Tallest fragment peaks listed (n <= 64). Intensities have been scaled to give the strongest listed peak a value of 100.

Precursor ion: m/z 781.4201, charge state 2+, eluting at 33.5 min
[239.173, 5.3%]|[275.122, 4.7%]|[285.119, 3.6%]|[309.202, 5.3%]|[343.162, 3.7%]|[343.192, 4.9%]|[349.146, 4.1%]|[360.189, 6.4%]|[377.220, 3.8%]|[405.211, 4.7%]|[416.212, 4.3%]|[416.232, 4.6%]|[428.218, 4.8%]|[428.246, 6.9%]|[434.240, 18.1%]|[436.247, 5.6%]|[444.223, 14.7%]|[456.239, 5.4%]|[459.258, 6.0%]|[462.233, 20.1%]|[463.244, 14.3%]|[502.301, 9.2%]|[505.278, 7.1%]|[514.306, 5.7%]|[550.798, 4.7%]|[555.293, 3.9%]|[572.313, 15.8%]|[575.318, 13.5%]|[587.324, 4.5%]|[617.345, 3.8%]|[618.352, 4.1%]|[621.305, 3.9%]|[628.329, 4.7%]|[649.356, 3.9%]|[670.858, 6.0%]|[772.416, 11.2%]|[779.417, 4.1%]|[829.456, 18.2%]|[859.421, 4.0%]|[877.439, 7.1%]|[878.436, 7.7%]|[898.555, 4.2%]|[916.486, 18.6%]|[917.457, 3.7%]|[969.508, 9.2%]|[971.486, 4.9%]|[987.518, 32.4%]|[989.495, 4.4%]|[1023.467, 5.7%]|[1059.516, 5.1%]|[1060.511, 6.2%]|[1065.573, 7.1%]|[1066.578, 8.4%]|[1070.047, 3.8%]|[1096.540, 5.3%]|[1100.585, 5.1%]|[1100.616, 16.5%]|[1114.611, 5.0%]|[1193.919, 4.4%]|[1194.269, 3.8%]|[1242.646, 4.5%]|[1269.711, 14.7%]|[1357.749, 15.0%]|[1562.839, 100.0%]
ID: GFSGLIASGSIKPGDR
Match confidence: firm
Elemental formula: C68H112N20O22
Theoretical neutral mass: 1560.8260 Da
Mass error: -0.2 ppm
Bonds covered: 10 of 15
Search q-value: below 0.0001
Taxon: Caulobacter vibrioides
Order not shown by the fragments: G1-F2, S3-G4, P13-R16
Explained peaks: b4 349.146; internal-FSGL 405.211; a5 434.240; y4 444.223; b5 462.233; y11^2+ 550.798; y5-NH3 555.293; y5 572.313; b6 575.318; b14-NH3^2+ 628.329; y14-NH3^2+ 670.858; y7 772.416; y8 829.456; b10-H2O 859.421; b10 877.439; b10 M+1 878.436; y9 916.486; y10-H2O 969.508; y10 987.518; y11 1100.616; y14 1357.749

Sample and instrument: In terms of species, the sample is from Caulobacter vibrioides NA1000. Sample details: strain: NA1000; material: whole cells. Digestion protease: trypsin. Analysis was carried out on timsTOF Pro.